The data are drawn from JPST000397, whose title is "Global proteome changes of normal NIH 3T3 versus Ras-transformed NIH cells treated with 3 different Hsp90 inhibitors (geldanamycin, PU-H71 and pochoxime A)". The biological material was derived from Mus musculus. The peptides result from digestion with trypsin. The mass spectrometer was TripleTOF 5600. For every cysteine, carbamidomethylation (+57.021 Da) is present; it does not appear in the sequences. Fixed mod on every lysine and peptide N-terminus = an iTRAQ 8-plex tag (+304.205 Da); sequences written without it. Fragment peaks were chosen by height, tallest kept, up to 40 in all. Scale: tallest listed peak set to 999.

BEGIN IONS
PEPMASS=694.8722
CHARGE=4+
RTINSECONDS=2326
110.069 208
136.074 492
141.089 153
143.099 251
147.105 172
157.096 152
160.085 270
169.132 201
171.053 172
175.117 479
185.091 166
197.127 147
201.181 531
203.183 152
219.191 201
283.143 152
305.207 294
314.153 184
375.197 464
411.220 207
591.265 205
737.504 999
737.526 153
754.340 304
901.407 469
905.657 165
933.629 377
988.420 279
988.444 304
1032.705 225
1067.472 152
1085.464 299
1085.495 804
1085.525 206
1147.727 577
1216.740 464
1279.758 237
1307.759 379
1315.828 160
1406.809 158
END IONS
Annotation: 737.504 (b1) | 1085.495 (y9) | 1147.727 (b5) | 136.074 (immonium Y) | 175.117 (y1) | 901.407 (y7) | 375.197 (y3) | 1307.759 (b6) | 933.629 (b3) | 754.340 (y6) | 988.444 (y8) | 1279.758 (a6) | 1032.705 (b4) | 411.220 (internal-PVVD) | 591.265 (y5) | 169.132 (internal-PV-28) | 185.091 (internal-PS) | 1406.809 (b7) | 157.096 (internal-PS-28) | 1067.472 (y9-18) | 197.127 (internal-PV)
Candidate sequences:
#1 KPVVDCVVSVPSFYTDAER: near certain, 99%
Molecular formula: C110[13C]14H198N30[15N]2O37S; Monoisotopic mass: 2775.4727 Da; Source protein: Heat shock 70 kDa protein 4 (Hspa4, Q61316); Precursor neutral mass: 2775.460 Da; Stretches of unproven order: P2-V3, V8-V10, T15-D16, A17-E18